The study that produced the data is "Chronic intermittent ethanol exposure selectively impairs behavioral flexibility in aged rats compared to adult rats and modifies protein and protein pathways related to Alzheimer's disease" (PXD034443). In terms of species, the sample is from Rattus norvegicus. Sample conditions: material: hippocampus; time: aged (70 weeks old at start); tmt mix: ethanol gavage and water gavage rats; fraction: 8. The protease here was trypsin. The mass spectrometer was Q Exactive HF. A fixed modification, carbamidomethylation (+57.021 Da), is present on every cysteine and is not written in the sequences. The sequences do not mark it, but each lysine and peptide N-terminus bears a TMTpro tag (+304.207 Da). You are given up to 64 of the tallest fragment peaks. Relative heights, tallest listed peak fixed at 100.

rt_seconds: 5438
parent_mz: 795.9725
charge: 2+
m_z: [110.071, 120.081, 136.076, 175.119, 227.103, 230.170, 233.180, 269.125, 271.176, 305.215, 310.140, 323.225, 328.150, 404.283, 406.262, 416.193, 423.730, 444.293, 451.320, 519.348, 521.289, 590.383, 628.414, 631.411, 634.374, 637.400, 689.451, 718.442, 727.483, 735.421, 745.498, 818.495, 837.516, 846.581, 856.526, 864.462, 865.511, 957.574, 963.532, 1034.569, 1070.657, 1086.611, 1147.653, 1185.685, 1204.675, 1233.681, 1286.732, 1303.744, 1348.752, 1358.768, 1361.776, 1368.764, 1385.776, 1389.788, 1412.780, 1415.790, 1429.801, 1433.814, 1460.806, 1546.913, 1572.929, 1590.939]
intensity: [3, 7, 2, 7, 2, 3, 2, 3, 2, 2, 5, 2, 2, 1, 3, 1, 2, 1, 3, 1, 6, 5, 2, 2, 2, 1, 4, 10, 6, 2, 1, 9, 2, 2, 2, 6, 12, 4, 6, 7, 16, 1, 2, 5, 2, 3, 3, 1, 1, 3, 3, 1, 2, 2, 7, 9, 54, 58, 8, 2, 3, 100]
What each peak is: {"175.119": "y_1 +R", "444.293": "y_4 +GVL", "628.414": "y_6 +AL", "727.483": "y_7 +V", "856.526": "y_8 +E", "957.574": "y_9 +T", "1070.657": "y_10 +I", "1185.685": "y_11 +D", "406.262": "b_1 +T", "521.289": "b_2 +D", "634.374": "b_3 +I", "735.421": "b_4 +T", "864.462": "b_5 +E", "963.532": "b_6 +V", "1034.569": "b_7 +A", "1147.653": "b_8 +L", "1204.675": "b_9 +G", "1303.744": "b_10 +V", "271.176": "y_2-NH3", "1590.939": "precursor", "305.215": "whole tag"}
Hits:
* TDITEVALGVLR (confidence 0.99)
Modifications: only the fixed ones | Bonds covered: 11 of 11 | Measured neutral mass: 1589.930 Da